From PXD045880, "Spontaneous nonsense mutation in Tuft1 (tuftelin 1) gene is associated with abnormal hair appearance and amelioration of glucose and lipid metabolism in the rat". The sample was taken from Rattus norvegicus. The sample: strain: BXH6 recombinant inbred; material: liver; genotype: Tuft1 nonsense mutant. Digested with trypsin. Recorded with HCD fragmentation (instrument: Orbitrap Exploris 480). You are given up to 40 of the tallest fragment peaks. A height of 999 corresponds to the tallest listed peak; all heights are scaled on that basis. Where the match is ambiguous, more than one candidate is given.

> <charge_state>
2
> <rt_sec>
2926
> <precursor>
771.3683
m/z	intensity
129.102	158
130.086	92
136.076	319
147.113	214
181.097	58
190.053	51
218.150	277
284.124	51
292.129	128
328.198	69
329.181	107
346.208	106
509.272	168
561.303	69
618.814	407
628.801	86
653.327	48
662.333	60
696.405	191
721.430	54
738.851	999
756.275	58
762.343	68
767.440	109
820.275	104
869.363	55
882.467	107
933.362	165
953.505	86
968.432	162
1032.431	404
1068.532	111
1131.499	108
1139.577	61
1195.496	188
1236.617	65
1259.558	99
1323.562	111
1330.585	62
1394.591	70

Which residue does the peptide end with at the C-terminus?
Lysine, K.

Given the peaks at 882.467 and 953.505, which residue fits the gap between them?
The gap equals 71.038 and corresponds to alanine (A), which has a residue mass of 71.037.

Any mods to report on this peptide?
No reportable modification.

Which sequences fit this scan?
MSSPADADAPGAGLGPK - 99%

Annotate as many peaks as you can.
y1-H2O+ 129.10
y1-NH3+ 130.09
y1+ 147.11
internal PAD 284.12
y14++ 618.81
y15-H2O++ 653.33
y15++ 662.33
y8+ 696.41
y9+ 767.44
y10+ 882.47
y11+ 953.51
y12+ 1068.53
y13+ 1139.58
y14+ 1236.62

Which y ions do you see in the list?
y1, y8, y9, y10, y11, y12, y13, y14 and y15.

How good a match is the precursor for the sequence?
Calculated m/z 771.3669 implies an error of +1.9 ppm.